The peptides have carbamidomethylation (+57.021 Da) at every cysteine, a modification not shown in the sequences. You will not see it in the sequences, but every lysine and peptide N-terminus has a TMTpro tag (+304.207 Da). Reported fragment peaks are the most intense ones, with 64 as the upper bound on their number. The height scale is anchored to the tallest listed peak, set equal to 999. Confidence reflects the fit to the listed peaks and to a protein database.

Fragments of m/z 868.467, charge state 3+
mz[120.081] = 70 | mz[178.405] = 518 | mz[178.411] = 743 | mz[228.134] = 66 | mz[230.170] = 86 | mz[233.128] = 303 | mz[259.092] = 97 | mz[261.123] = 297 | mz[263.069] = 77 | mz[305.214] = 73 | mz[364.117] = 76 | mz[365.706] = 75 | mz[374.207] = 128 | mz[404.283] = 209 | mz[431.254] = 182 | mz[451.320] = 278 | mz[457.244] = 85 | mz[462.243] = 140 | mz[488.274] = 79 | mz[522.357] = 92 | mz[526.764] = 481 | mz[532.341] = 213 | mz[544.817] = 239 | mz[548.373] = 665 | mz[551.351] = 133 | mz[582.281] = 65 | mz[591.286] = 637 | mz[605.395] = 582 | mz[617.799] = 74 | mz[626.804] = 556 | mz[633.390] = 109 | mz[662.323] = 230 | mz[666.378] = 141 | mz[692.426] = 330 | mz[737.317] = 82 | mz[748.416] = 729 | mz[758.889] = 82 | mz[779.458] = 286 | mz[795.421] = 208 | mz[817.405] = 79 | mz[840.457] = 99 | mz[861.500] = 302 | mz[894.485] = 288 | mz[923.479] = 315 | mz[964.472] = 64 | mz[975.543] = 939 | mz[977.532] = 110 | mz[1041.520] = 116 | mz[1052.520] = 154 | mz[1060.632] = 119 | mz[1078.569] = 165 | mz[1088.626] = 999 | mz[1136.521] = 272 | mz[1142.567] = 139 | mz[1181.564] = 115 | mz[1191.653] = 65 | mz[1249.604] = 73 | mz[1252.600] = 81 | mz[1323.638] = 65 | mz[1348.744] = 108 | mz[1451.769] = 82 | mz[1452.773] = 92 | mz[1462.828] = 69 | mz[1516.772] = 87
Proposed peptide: VQTDINLPYLTM(ox)DSSGPK
Probability correct: 99%
Also possible: n/a
Modified residues: oxidation on M12; Matched intensity: 55%; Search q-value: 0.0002; Protein: Stress-70 protein, mitochondrial (HSPA9, P38646); Position in protein: 323-340; Protein's organism: Homo sapiens; Order not shown by the fragments: P8-Y9
Peak identities: 451.320 y1; 548.373 y2; 605.395 y3; 692.426 y4; 779.458 y5; 894.485 y6; 1041.520 y7; 1142.567 y8; 404.283 b1; 532.341 b2; 633.390 b3; 748.416 b4; 861.500 b5; 975.543 b6; 1088.626 b7; 1348.744 b9; 1078.569 y8-CH4SO; 1191.653 y9-CH4SO; 1451.769 y11-CH4SO; 1060.632 a7; 228.134 internal IN; 233.128 internal PY-CO; 261.123 internal PY; 263.069 internal M(ox)D; 364.117 internal TM(ox)D; 374.207 internal LPY; 737.317 internal PYLTM(ox)D; 305.214 intact tag; 1452.773 y11-CH4SO M+1

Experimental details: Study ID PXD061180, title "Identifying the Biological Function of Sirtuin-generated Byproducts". Origin (species): Homo sapiens. Experimental condition: strain: HCT116; material: cell lysate; extract: soluble fraction after 48-58 °C heat gradient; multiplexed treatments: water control, O-acetyl-ADP-ribose, ADP-ribose, nicotinamide, NAD, AMP (1 mM each). The protease used was trypsin. Setup: Orbitrap Fusion Lumos, HCD.